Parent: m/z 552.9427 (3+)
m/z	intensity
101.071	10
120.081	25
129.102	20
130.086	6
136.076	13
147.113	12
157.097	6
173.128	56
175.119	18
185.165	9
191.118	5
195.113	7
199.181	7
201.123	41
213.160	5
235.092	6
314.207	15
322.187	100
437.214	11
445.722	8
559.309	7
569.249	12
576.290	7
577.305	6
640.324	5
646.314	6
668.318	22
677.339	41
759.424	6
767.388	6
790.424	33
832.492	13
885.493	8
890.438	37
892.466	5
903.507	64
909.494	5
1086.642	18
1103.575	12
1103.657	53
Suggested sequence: THLGC(+57.02)VVPFNAAENK (strong, 85%)
Chemical formula: C72H113N21O22S
Theoretical neutral mass: 1655.8090 Da
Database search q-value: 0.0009
Measured neutral mass: 1655.806 Da
Specificity: one end was not made by the enzyme
Residues the ladder does not order: T1-C5, P8-F9, N10-N14
Explained peaks: 120.081 (imm. F); 129.102 (y1-H2O); 130.086 (y1-NH3); 147.113 (y1); 445.722 (y8²⁺); 569.249 (b5); 640.324 (a6); 646.314 (y6); 668.318 (b6); 767.388 (b7); 890.438 (y8)

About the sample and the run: Material from Nicotiana benthamiana was analysed. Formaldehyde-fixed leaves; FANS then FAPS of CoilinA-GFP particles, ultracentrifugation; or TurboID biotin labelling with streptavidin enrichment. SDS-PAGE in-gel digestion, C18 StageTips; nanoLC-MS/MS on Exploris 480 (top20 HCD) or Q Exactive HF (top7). Sample conditions: material: leaf nuclear fractions and isolated Cajal bodies; extract: fluorescence-activated sorted nuclei and particles, crosslink reversed; method: label-free, Orbitrap Exploris 480, top20 HCD; pooled peak list. Proteins were subjected to digestion with trypsin. Fragment peaks have been charge-reduced to 1+ wherever their charge could be determined.